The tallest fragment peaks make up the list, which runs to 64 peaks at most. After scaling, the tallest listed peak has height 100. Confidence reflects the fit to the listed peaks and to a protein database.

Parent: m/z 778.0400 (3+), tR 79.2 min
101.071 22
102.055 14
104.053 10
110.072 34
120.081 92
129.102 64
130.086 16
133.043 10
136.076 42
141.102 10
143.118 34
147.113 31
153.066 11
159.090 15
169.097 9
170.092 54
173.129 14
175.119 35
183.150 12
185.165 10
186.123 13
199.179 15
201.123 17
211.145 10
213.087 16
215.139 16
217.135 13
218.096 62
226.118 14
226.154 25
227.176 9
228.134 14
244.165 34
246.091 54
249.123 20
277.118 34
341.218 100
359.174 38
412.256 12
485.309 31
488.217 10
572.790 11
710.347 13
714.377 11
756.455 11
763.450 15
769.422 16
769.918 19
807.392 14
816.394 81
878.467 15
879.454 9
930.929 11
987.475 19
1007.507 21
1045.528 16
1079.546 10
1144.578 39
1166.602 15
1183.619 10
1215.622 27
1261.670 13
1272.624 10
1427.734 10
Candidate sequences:
#1 NMILNDPDFQHEDLNFLTR	almost certain, 99%
Mods: none
Molecular formula: C102H154N28O33S
Calculated monoisotopic mass: 2331.0954 Da
Precursor mass error: +1.2 ppm
Protein: Peroxisomal acyl-coenzyme A oxidase 1 (ACOX1, Q15067)
Protein positions: 38-56
Fragment annotation:
175.119: y1
763.450: y6
878.467: y7
1007.507: y8
1144.578: y9
572.790: y9²⁺
1272.624: y10
710.347: y11²⁺
816.394: y13²⁺
930.929: y15²⁺
987.475: y16²⁺
246.091: b2
359.174: b3
186.123: y3-H2O²⁺
807.392: y13-H2O²⁺
218.096: a2
341.218: internal ILN
488.217: internal PDFQ
101.071: Q immonium
102.055: E immonium
104.053: M immonium
110.072: H immonium
120.081: F immonium

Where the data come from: The sample under study is from Homo sapiens. Conditions of this sample: material: liver tissue; method: LC-MS/MS, Q Exactive HF. Fragmentation mode: HCD.